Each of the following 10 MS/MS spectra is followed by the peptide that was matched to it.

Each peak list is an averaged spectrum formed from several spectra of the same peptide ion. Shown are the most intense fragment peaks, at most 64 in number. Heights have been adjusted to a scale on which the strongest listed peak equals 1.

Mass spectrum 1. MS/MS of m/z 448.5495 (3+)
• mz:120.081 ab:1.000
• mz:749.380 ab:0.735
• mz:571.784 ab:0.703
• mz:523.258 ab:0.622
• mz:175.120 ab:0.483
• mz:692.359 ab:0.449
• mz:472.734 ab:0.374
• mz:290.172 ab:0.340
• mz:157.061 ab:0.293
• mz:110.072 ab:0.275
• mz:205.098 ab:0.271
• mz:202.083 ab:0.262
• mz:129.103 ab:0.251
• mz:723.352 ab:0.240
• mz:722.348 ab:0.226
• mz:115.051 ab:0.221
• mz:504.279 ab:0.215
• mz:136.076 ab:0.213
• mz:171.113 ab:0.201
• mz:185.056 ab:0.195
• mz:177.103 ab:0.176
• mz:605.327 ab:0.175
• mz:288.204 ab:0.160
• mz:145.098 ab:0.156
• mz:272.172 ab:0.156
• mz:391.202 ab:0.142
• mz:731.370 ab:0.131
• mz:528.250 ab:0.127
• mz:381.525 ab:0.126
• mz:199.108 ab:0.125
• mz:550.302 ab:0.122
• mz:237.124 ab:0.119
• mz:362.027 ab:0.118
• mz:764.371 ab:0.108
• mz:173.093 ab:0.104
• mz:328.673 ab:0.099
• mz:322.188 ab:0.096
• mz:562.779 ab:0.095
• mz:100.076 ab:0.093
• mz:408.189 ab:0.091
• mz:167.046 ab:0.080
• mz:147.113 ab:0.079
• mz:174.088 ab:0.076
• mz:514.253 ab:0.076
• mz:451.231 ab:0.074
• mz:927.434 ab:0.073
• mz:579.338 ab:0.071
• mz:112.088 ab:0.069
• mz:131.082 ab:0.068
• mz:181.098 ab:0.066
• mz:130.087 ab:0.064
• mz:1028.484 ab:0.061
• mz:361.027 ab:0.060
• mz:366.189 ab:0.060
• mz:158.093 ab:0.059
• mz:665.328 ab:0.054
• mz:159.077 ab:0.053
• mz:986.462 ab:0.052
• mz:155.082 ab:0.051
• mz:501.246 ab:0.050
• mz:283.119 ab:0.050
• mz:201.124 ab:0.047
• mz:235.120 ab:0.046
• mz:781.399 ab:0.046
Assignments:
175.120: y1 +R
579.338: y4 +TFR
290.172: y4++
781.399: y6 +SD
391.202: y6++
472.734: y7++ +Y
523.258: y8++ +T
571.784: y9++ +P
381.525: y9+++
202.083: b2 +SN
158.093: y1-NH3
764.371: y6-NH3
927.434: y7-NH3
1028.484: y8-NH3
514.253: y8-H2O++
562.779: y9-H2O++
185.056: b2-NH3
174.088: a2
171.113: int PT-CO
181.098: int PT-H2O
199.108: int PT
112.088: imm. R-NH3
120.081: imm. F
136.076: imm. Y
Match: SNPTYSDTFRR 99%

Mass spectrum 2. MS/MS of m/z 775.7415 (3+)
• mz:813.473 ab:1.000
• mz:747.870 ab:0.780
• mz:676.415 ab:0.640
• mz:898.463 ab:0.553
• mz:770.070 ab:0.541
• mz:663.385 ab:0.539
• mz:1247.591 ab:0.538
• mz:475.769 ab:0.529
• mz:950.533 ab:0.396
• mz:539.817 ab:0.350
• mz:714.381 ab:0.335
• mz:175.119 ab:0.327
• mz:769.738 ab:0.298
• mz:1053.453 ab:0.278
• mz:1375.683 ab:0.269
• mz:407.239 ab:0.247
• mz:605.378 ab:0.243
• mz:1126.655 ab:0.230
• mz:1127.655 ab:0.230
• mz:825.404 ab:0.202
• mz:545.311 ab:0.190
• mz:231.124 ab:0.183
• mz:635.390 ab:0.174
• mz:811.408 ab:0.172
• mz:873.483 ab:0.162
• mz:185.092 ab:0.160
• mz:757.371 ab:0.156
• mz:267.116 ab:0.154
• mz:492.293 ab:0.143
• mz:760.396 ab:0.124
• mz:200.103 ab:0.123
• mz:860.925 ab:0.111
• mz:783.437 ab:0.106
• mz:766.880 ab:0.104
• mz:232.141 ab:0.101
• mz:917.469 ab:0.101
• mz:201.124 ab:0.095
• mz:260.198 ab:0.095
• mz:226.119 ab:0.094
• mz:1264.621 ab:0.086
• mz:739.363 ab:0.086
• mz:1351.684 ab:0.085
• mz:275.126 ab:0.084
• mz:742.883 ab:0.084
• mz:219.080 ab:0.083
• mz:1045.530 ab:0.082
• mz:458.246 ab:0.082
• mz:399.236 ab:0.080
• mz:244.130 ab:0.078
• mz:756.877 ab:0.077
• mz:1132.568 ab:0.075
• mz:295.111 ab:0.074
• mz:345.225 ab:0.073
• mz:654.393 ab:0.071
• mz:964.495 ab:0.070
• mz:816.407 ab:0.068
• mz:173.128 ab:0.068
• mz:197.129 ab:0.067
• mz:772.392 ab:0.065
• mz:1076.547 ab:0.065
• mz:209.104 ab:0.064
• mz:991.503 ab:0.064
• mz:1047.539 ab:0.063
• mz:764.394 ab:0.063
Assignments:
175.119: y1 +R
232.141: y2 +G
345.225: y3 +L
492.293: y4 +F
605.378: y5 +L
676.415: y6 +A
813.473: y7 +H
407.239: y7++
950.533: y8 +H
475.769: y8++
539.817: y9++ +K
714.381: y12++ +FSD
399.236: b3 +RIE
654.393: b6 +ALA
783.437: b7 +E
898.463: b8 +D
1045.530: b9 +F
1132.568: b10 +S
1247.591: b11 +D
1375.683: b12 +K
756.877: b13++ +H
825.404: b14++ +H
860.925: b15++ +A
917.469: b16++ +L
1047.539: b18++ +FL
1076.547: y19-NH3++
747.870: b13-H2O++
816.407: b14-H2O++
769.738: parent-H2O+++
770.070: parent-NH3+++
209.104: int HA
244.130: int DK
275.126: int HH
Match: RIEALAEDFSDKHHALFLGR 99%
Protein: Glutamine--fructose-6-phosphate aminotransferase [isomerizing] (glmS, P17169)

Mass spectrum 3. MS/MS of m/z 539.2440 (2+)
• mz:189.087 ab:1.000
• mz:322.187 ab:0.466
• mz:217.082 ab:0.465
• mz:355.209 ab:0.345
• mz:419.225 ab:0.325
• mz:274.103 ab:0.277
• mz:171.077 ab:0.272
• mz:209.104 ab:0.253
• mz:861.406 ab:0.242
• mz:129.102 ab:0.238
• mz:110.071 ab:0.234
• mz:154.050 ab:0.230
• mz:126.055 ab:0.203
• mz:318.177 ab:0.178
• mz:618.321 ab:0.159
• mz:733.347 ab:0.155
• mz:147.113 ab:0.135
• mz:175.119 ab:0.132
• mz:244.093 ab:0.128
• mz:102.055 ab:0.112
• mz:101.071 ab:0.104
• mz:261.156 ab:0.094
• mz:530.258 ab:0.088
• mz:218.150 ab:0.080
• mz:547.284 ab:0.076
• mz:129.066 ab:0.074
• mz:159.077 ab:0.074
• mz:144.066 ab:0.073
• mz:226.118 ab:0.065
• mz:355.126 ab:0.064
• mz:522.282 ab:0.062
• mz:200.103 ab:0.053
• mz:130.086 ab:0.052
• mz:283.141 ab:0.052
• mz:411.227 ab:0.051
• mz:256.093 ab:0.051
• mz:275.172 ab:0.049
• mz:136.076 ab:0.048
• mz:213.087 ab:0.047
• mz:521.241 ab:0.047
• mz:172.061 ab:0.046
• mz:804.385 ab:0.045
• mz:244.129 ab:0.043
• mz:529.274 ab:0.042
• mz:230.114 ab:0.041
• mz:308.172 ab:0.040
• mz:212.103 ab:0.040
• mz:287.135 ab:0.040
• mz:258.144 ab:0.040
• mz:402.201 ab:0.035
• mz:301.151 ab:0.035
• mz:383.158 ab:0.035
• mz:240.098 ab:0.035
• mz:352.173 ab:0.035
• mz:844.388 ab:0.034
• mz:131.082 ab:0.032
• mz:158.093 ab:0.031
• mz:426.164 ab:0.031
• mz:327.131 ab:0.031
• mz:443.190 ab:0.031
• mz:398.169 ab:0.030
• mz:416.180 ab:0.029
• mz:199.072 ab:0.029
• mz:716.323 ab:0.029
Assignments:
147.113: y1 +K
261.156: y2 +N
318.177: y3 +G
419.225: y4 +T
547.284: y5 +Q
618.321: y6 +A
733.347: y7 +D
804.385: y8 +A
861.406: y9 +G
217.082: b2 +SE
274.103: b3 +G
129.102: y1-H2O
130.086: y1-NH3
244.129: y2-NH3
301.151: y3-NH3
402.201: y4-NH3
529.274: y5-H2O
716.323: y7-NH3
844.388: y9-NH3
199.072: b2-H2O
256.093: b3-H2O
327.131: b4-H2O
189.087: a2
129.066: int GA
131.082: int TG-CO
159.077: int TG
200.103: int AQ
212.103: int QT-H2O
230.114: int QT
244.093: int GAD
287.135: int QTG
416.180: int DAQT
101.071: imm. Q
102.055: imm. E
Match: SEGADAQTGNK 99%
Protein: Outer membrane porin F (ompF, P02931)

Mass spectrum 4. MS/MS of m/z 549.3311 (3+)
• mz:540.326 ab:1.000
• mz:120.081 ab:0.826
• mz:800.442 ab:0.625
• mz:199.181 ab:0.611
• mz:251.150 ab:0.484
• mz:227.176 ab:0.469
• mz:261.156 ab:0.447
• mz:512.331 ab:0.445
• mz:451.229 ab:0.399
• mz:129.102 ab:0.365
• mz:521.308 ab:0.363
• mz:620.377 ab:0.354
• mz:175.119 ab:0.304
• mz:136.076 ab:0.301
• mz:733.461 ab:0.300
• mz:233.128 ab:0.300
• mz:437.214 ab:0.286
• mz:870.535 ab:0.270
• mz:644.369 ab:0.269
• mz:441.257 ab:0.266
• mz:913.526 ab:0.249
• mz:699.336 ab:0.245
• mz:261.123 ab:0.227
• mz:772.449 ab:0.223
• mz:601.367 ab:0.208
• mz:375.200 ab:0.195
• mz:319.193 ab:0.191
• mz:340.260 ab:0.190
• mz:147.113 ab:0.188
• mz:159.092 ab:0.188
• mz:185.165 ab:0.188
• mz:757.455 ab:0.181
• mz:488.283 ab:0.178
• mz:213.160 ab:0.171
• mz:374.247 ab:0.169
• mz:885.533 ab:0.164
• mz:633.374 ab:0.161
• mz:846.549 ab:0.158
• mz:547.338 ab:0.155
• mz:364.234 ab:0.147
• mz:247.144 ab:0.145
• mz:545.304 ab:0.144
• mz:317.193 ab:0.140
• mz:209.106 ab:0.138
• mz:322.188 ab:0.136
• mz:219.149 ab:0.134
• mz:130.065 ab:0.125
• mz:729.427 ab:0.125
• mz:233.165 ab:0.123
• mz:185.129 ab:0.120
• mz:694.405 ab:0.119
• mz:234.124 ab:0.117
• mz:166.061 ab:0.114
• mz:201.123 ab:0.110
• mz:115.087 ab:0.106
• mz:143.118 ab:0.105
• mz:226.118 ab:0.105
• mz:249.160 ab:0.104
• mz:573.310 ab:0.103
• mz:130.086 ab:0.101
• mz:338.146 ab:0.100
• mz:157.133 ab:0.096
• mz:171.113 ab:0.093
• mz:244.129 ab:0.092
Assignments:
147.113: y1 +K
261.156: y2 +N
521.308: y4 +FL
620.377: y5 +V
733.461: y6 +I
846.549: y7 +I
441.257: b4
540.326: b5 +V
319.193: b6++ +P
800.442: b7 +Y
913.526: b8 +I
129.102: y1-H2O
130.086: y1-NH3
244.129: y2-NH3
512.331: a5
772.449: a7
885.533: a8
375.200: int FLN
120.081: imm. F
136.076: imm. Y
Match: RQVGVPYIIVFLNK 99%

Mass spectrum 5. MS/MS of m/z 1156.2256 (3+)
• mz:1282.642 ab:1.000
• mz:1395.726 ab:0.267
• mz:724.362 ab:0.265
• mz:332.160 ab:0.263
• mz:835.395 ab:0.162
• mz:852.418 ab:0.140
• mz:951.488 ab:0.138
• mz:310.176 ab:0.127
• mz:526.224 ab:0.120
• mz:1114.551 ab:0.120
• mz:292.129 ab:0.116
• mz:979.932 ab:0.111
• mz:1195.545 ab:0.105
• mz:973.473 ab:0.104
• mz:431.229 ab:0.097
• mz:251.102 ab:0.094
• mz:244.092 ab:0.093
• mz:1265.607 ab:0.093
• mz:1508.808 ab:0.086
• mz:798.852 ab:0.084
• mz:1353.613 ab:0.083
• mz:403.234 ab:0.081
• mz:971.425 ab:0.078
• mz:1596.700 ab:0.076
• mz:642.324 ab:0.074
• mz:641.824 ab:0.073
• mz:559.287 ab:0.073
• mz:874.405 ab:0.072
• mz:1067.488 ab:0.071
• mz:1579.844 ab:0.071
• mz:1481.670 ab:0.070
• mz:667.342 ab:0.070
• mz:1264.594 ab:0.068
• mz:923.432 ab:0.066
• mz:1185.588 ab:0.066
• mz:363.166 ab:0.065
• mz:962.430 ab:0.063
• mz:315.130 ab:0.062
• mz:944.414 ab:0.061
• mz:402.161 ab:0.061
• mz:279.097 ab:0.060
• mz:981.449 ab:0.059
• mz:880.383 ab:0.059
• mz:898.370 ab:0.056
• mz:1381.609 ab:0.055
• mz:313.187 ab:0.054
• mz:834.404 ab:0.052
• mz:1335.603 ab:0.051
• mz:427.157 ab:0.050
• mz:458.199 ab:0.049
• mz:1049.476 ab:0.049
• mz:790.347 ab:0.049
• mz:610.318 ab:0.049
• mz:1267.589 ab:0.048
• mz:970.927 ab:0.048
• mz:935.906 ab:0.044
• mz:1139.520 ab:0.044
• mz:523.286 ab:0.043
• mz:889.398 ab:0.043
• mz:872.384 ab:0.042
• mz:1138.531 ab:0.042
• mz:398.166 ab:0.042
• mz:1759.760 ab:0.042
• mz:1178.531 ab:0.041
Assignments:
310.176: y2 +YK
523.286: y4 +NV
610.318: y5 +S
667.342: y6 +G
724.362: y7 +G
852.418: y8 +Q
951.488: y9 +V
1114.551: y10 +Y
1185.588: y11 +A
1282.642: y12 +P
641.824: y12++
1395.726: y13 +L
1508.808: y14 +I
1579.844: y15 +A
458.199: b5
923.432: b9
1067.488: b11 +GS
1195.545: b12 +Q
1353.613: b14 +SA
1481.670: b15 +Q
1596.700: b16 +D
798.852: b16++
1759.760: b17 +Y
880.383: b17++
944.414: b18++ +Q
979.932: b19++ +A
834.404: y8-H2O
835.395: y8-NH3
1265.607: y12-NH3
1049.476: b11-H2O
1335.603: b14-H2O
790.347: b16-NH3++
935.906: b18-NH3++
970.927: b19-H2O++
971.425: b19-NH3++
244.092: int QD
251.102: int DY-CO
279.097: int DY
292.129: int YQ
313.187: int QAI
315.130: int AQD
332.160: int PAY
363.166: int YQA
402.161: int SAQD
431.229: int PAYV
559.287: int PAYVQ
642.324: y12++ 13C
Match: SQGGQIQHSGSQSAQDYQAILPAYVQGGSNVYK 99%

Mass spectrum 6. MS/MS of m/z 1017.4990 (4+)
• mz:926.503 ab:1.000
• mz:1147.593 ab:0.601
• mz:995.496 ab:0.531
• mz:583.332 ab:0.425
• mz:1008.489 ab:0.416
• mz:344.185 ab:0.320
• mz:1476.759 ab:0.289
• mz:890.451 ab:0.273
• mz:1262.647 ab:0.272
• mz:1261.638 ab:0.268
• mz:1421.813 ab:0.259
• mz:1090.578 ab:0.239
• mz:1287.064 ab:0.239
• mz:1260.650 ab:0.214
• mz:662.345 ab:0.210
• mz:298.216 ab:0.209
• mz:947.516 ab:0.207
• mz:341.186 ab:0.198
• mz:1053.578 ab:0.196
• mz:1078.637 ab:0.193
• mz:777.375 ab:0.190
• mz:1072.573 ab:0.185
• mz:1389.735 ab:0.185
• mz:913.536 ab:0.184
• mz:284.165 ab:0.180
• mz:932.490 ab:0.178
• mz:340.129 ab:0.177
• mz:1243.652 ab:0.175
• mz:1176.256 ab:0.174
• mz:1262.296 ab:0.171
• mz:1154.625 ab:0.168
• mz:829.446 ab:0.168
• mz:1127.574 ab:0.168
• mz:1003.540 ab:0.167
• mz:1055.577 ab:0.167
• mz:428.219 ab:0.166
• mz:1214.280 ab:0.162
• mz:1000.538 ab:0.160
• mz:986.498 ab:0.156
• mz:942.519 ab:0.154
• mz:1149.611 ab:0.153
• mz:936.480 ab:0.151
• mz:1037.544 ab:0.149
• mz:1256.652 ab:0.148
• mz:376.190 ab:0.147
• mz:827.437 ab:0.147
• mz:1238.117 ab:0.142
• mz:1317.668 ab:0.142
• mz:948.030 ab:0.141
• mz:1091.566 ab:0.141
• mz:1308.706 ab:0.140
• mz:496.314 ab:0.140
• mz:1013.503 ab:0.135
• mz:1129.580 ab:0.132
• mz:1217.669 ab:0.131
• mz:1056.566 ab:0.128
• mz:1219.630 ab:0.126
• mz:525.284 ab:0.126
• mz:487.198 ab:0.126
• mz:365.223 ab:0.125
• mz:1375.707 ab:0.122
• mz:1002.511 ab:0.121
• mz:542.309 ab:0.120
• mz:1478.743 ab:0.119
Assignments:
525.284: y5
662.345: y6 +H
777.375: y7 +D
890.451: y8 +L
1003.540: y9 +L
1090.578: y10 +S
1147.593: y11 +G
1389.735: y13 +EL
1476.759: y14 +S
1375.707: y26++
936.480: y27+++ +G
1176.256: y32+++
284.165: b3 +SPV
341.186: b4 +G
428.219: b5 +S
1072.573: y10-H2O
1129.580: y11-H2O
1243.652: y12-NH3
1037.544: y20-NH3++
340.129: int DHS
1091.566: y10 13C
Match: SPVGSLFYDFFGPN(+0.98)TMKSDISISVSELGSLLDHSGPHK 90%
Protein: Inducible lysine decarboxylase (cadA, P0A9H3)

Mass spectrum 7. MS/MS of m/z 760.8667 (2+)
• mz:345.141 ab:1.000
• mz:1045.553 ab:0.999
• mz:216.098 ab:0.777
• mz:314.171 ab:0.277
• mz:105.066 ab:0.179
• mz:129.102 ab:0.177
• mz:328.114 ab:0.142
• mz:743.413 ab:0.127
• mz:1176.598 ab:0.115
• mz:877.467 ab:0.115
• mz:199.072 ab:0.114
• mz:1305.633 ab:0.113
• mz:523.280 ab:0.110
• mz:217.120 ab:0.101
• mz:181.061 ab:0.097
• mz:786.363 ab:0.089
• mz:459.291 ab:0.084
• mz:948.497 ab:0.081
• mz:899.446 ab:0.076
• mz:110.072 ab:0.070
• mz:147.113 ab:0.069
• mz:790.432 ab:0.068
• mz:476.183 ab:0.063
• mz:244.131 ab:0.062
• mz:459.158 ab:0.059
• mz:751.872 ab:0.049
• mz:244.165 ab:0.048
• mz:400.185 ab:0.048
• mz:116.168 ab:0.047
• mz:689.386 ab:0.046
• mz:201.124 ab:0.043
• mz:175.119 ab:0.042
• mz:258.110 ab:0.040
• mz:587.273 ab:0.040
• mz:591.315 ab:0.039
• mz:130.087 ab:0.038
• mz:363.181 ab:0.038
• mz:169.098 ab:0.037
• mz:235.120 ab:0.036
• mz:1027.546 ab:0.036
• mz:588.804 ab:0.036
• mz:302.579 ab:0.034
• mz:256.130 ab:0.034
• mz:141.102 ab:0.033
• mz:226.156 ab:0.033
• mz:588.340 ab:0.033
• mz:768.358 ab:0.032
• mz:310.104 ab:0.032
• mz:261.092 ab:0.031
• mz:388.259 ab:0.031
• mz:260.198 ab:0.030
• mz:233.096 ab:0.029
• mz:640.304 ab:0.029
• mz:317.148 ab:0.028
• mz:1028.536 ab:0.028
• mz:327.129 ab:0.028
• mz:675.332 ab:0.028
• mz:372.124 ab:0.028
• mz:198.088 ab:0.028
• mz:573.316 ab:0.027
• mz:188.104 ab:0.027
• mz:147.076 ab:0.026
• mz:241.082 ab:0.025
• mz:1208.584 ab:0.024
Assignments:
147.113: y1 +K
260.198: y2 +I
388.259: y3 +Q
459.291: y4 +A
588.340: y5 +E
689.386: y6 +T
790.432: y7 +T
877.467: y8 +S
948.497: y9 +A
1045.553: y10 +P
523.280: y10++
1176.598: y11 +M
588.804: y11++
1305.633: y12 +E
216.098: b2 +SQ
345.141: b3 +E
476.183: b4 +M
129.102: y1-H2O
130.087: y1-NH3
1027.546: y10-H2O
1028.536: y10-NH3
198.088: b2-H2O
199.072: b2-NH3
327.129: b3-H2O
328.114: b3-NH3
459.158: b4-NH3
188.104: a2
317.148: a3
751.872: parent-H2O++
141.102: int PA-CO
169.098: int PA
233.096: int EM-CO
256.130: int PAS
258.110: int QE
261.092: int EM
587.273: int PASTTE
Match: SQEMPASTTEAQIK 99%

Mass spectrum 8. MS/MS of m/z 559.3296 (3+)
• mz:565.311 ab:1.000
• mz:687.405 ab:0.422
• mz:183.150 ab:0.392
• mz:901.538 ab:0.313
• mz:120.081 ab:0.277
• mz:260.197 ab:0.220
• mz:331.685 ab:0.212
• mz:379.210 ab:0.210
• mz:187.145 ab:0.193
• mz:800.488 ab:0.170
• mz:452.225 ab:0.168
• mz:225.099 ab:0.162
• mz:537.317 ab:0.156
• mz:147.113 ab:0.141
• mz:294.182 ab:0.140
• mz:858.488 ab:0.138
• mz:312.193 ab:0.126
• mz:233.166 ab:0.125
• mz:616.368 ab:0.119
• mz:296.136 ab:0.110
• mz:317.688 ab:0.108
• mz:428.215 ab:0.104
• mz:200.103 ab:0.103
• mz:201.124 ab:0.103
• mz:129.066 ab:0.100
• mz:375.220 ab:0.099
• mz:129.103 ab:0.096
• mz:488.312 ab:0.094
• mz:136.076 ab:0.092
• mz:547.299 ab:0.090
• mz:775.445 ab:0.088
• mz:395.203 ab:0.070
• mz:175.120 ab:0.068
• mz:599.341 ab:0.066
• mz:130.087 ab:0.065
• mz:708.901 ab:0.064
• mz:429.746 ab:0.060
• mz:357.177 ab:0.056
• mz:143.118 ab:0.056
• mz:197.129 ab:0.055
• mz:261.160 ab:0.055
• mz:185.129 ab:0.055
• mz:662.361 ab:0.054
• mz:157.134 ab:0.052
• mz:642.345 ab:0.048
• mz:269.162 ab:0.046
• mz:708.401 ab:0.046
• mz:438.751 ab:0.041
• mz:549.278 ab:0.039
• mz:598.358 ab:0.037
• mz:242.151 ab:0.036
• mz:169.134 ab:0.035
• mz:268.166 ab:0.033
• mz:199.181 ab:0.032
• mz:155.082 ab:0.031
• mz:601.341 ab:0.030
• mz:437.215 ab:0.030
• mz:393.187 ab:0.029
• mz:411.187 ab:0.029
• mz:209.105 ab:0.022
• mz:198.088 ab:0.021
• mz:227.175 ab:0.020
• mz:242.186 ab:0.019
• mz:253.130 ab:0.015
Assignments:
147.113: y1 +K
260.197: y2 +I
375.220: y3 +D
488.312: y4 +L
616.368: y5 +Q
687.405: y6 +A
800.488: y7 +L
901.538: y8 +T
225.099: b2 +SH
296.136: b3 +A
395.203: b4 +V
452.225: b5 +G
565.311: b6 +L
662.361: b7 +P
331.685: b7++
775.445: b8 +I
438.751: b9++ +T
708.901: b14++
129.103: y1-H2O
130.087: y1-NH3
242.186: y2-H2O
598.358: y5-H2O
599.341: y5-NH3
547.299: b6-H2O
858.488: b9-H2O
429.746: b9-H2O++
537.317: a6
157.134: int LA-CO
185.129: int LA
200.103: int AQ
209.105: int HA
242.151: int QL
268.166: int GLP
294.182: int PIT-H2O
312.193: int PIT
357.177: int QLD
428.215: int AQLD
Match: SHAVGLPITLAQLDIK 99%
Protein: Glycerol dehydrogenase (gldA, P0A9S5)

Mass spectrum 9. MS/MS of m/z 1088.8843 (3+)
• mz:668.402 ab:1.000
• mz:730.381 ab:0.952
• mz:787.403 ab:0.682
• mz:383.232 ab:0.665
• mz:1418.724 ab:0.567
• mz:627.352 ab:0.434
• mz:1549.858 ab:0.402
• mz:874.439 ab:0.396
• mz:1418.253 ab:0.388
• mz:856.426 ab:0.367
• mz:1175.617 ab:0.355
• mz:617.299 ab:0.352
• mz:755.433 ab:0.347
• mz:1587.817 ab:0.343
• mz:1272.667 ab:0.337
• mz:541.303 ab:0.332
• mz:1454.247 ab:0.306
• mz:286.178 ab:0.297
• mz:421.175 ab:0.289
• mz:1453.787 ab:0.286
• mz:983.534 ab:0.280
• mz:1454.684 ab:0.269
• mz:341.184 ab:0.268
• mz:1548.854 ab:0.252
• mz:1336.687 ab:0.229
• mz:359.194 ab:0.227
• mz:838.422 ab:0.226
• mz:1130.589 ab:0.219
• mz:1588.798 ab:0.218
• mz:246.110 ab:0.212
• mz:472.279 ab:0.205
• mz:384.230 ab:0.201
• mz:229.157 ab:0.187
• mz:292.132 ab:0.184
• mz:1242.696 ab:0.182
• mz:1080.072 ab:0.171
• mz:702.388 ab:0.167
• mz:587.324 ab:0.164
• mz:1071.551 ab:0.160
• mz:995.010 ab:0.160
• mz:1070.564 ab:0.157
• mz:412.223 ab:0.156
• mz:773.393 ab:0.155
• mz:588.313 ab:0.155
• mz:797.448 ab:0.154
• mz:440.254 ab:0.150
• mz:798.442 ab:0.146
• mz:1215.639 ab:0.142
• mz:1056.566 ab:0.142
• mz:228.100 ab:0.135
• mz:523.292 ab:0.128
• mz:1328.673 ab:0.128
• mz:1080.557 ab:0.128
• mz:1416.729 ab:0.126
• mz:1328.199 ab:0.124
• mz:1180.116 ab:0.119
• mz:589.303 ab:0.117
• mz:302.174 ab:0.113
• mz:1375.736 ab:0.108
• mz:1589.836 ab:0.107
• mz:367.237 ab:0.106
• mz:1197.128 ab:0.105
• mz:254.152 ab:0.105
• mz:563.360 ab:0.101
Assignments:
1175.617: y11
588.313: y11++
1375.736: y13 +SI
1587.817: y15 +PD
995.010: y19++
1080.072: y21++ +AV
1130.589: y22++ +T
1180.116: y23++ +V
1215.639: y24++ +A
1272.667: y25++ +N
1336.687: y26++ +Q
246.110: b3 +SAS
359.194: b4 +L
1071.551: y21-NH3++
1328.199: y26-NH3++
228.100: b3-H2O
341.184: b4-H2O
412.223: b5-H2O
1080.557: y21++ 13C
1588.798: y15 13C
Match: SASLAYQNAVTAVSEGKPDSIPAAEKFAAENK 90%
Protein: Ancillary SecYEG translocon subunit (yfgM, P76576)

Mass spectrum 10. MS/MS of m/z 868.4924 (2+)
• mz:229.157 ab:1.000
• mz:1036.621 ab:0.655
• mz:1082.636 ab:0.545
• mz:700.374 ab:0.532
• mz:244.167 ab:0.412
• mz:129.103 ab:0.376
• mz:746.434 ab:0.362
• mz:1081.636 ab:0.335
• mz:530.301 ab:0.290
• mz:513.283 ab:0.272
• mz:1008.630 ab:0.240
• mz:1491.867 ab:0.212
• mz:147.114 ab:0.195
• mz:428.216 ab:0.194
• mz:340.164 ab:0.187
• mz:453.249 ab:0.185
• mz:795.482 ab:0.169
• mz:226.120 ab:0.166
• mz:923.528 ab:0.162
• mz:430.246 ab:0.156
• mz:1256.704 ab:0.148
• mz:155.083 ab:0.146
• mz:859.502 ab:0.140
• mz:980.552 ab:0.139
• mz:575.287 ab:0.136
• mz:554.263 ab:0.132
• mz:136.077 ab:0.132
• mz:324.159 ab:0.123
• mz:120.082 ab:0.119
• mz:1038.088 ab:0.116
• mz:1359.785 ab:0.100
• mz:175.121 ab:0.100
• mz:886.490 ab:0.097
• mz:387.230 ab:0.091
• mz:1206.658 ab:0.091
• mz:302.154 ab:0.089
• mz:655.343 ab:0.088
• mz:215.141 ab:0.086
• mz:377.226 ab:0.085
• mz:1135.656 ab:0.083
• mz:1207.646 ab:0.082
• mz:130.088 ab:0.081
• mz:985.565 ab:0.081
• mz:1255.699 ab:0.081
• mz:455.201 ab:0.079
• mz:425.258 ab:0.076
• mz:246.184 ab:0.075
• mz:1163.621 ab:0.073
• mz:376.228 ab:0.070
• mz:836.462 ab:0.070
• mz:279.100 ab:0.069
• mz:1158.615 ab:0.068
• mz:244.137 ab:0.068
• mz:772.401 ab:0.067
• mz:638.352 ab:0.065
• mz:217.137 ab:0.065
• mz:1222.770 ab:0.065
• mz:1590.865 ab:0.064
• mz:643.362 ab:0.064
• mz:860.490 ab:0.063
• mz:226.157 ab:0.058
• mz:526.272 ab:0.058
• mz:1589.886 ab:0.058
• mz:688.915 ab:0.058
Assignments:
147.114: y1 +K
246.184: y2 +V
377.226: y3 +M
700.374: y6 +PPE
795.482: b7
923.528: b8 +Q
1036.621: b9 +I
1359.785: b12 +PPE
1589.886: b14 +MV
129.103: y1-H2O
130.088: y1-NH3
229.157: y2-NH3
1008.630: a9
859.502: parent-H2O++
324.159: int PPE
455.201: int PPEM
554.263: int PPEMV
1590.865: b14 13C
Match: RIPVTLDQIPPEMVK 90%
Protein: Penicillin-binding protein 1A (mrcA, P02918)

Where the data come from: Sampled organism(s): Escherichia coli. Fragmentation = HCD.